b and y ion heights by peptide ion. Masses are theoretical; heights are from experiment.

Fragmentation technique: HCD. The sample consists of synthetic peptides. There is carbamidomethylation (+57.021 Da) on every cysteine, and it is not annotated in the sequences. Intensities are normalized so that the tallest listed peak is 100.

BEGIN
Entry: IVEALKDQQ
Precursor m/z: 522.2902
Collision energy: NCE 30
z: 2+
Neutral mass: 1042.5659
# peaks
147.076|14 [y1]
213.160|64 [b2]
275.135|2 [y2]
342.202|12 [b3]
351.693|1 [y6++]
390.162|3 [y3]
413.239|9 [b4]
465.748|4 [y8++]
518.257|27 [y4]
526.324|1 [b5]
631.341|26 [y5]
702.378|41 [y6]
769.445|1 [b7]
831.421|100 [y7]
897.504|3 [b8]
930.489|17 [y8]
END

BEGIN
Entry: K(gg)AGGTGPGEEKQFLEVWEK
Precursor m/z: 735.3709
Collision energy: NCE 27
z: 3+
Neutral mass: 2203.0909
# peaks
147.113|22 [y1]
276.155|19 [y2]
314.182|45 [b2]
371.204|13 [b3]
428.225|5 [b4]
462.235|33 [y3]
529.273|11 [b5]
561.303|21 [y4]
586.294|12 [b6]
603.830|11 [y9++]
627.807|11 [b12++]
668.351|8 [y10++]
690.346|14 [y5]
701.341|12 [b13++]
740.369|6 [b8]
757.884|4 [b14++]
803.430|17 [y6]
809.909|11 [y13++]
822.405|9 [b15++]
838.420|18 [y14++]
869.411|14 [b9]
871.939|14 [b16++]
888.944|9 [y15++]
917.455|13 [y16++]
945.965|100 [y17++]
950.498|30 [y7]
964.979|9 [b17++]
981.484|39 [y18++]
998.454|17 [b10]
1078.557|18 [y8]
1126.549|5 [b11]
1206.652|6 [y9]
1335.694|3 [y10]
END

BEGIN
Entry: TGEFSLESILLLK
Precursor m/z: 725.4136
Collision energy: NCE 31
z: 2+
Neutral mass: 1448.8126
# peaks
147.113|24 [y1]
159.076|47 [b2]
260.197|29 [y2]
288.119|76 [b3]
373.281|26 [y3]
435.187|12 [b4]
486.365|28 [y4]
522.219|10 [b5]
581.858|2 [y10++]
599.449|11 [y5]
635.304|5 [b6]
686.481|52 [y6]
764.346|2 [b7]
815.524|100 [y7]
928.608|78 [y8]
964.462|2 [b9]
1015.640|68 [y9]
1077.546|2 [b10]
1162.708|42 [y10]
1291.751|5 [y11]
1348.772|3 [y12]
END

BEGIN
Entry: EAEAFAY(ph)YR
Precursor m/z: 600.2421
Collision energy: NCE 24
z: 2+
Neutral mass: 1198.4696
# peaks
175.119|5 [y1]
201.087|26 [b2]
330.130|16 [b3]
338.182|11 [y2]
400.162|14 [y5++]
401.167|8 [b4]
435.681|7 [y6++]
500.202|5 [y7++]
535.721|2 [y8++]
548.235|5 [b5]
581.212|34 [y3]
619.272|1 [b6]
652.249|100 [y4]
799.317|77 [y5]
870.355|38 [y6]
999.397|12 [y7]
1070.434|1 [y8]
END

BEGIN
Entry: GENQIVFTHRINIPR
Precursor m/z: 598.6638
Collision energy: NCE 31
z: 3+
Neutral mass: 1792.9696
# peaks
175.119|2 [y1]
187.071|13 [b2]
301.114|5 [b3]
384.746|2 [y6++]
429.173|9 [b4]
453.275|4 [y7++]
503.799|13 [y8++]
542.257|3 [b5]
577.333|41 [y9++]
626.867|100 [y10++]
683.409|71 [y11++]
747.439|29 [y12++]
804.460|30 [y13++]
810.436|2 [b14++]
END

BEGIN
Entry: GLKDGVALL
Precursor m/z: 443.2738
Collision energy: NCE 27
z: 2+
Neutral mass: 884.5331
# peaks
132.102|54 [y1]
171.113|3 [b2]
245.186|24 [y2]
299.208|2 [b3]
316.223|1 [y3]
321.184|3 [b7++]
377.727|1 [b8++]
414.235|6 [b4]
471.256|28 [b5]
570.325|17 [b6]
641.362|100 [b7]
715.435|16 [y7]
754.446|44 [b8]
END

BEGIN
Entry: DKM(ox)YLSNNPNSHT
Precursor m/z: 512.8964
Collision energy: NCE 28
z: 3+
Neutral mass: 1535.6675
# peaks
120.066|5 [y1]
244.129|6 [b2]
257.124|6 [y2]
278.130|56 [y5++]
334.160|3 [b5++]
335.151|5 [y6++]
344.156|7 [y3]
377.676|5 [b6++]
391.165|3 [b3]
392.173|3 [y7++]
434.697|3 [b7++]
435.689|2 [y8++]
458.199|11 [y4]
491.719|10 [b8++]
554.228|25 [b4]
555.252|100 [y5]
667.312|19 [b5]
669.295|12 [y6]
754.344|9 [b6]
783.338|5 [y7]
868.387|11 [b7]
870.370|7 [y8]
982.430|5 [b8]
983.454|2 [y9]
END

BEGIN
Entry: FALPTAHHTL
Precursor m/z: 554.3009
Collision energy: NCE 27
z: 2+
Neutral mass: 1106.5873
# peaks
219.113|72 [b2]
233.150|4 [y2]
332.197|11 [b3]
370.208|6 [y3]
388.706|44 [y7++]
445.248|23 [y8++]
480.767|2 [y9++]
488.754|2 [b9++]
507.267|4 [y4]
578.305|4 [y5]
679.352|8 [y6]
776.405|100 [y7]
875.452|2 [b8]
889.489|11 [y8]
960.526|4 [y9]
END

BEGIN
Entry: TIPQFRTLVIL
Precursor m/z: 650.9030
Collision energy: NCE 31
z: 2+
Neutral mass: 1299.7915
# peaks
132.102|15 [y1]
215.139|36 [b2]
245.186|47 [y2]
372.214|29 [b6++]
479.279|2 [b8++]
528.814|3 [b9++]
543.837|86 [y9++]
714.487|3 [y6]
743.420|16 [b6]
861.556|13 [y7]
957.552|6 [b8]
989.614|7 [y8]
1056.620|24 [b9]
1086.667|100 [y9]
1169.704|3 [b10]
END

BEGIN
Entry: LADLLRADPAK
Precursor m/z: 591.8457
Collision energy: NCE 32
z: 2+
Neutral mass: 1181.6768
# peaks
147.113|28 [y1]
185.128|7 [b2]
218.150|12 [y2]
300.155|10 [b3]
315.203|87 [y3]
413.239|2 [b4]
434.748|3 [b8++]
442.272|5 [y8++]
499.785|3 [y9++]
501.267|1 [y5]
535.304|5 [y10++]
657.368|3 [y6]
682.425|3 [b6]
753.462|2 [b7]
770.452|5 [y7]
868.489|100 [b8]
883.536|4 [y8]
965.541|2 [b9]
998.563|10 [y9]
1036.579|14 [b10]
1069.600|6 [y10]
END

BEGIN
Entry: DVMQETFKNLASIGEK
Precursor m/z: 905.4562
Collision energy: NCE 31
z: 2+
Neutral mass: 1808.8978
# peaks
147.113|38 [y1]
215.103|58 [b2]
276.155|12 [y2]
333.177|100 [y3]
346.143|26 [b3]
446.261|23 [y4]
474.202|13 [b4]
533.293|50 [y5]
603.244|9 [b5]
604.330|38 [y6]
668.859|11 [y12++]
717.414|12 [y7]
732.888|35 [y13++]
798.409|78 [y14++]
831.457|52 [y8]
959.552|37 [y9]
1093.498|8 [b9]
1106.620|44 [y10]
1206.582|9 [b10]
1207.668|46 [y11]
1336.711|29 [y12]
END

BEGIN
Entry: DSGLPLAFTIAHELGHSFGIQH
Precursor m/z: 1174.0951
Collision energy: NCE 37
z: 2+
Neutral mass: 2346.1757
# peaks
156.077|100 [y1]
203.066|10 [b2]
260.088|60 [b3]
284.135|27 [y2]
373.172|27 [b4]
397.219|27 [y3]
454.241|29 [y4]
470.225|24 [b5]
583.309|19 [b6]
601.309|24 [y5]
654.346|21 [b7]
688.341|35 [y6]
773.892|8 [y14++]
825.400|24 [y7]
882.422|27 [y8]
988.013|13 [y18++]
995.506|24 [y9]
1124.548|15 [y10]
1261.607|27 [y11]
1332.644|19 [y12]
END

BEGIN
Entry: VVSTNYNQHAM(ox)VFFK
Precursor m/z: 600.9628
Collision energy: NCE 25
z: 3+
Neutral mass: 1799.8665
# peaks
147.113|1 [y1]
199.144|16 [b2]
286.176|1 [b3]
294.181|2 [y2]
441.250|2 [y3]
569.279|2 [y9++]
650.811|4 [y10++]
707.832|8 [y11++]
758.356|8 [y12++]
801.872|100 [y13++]
851.406|9 [y14++]
895.449|2 [y7]
END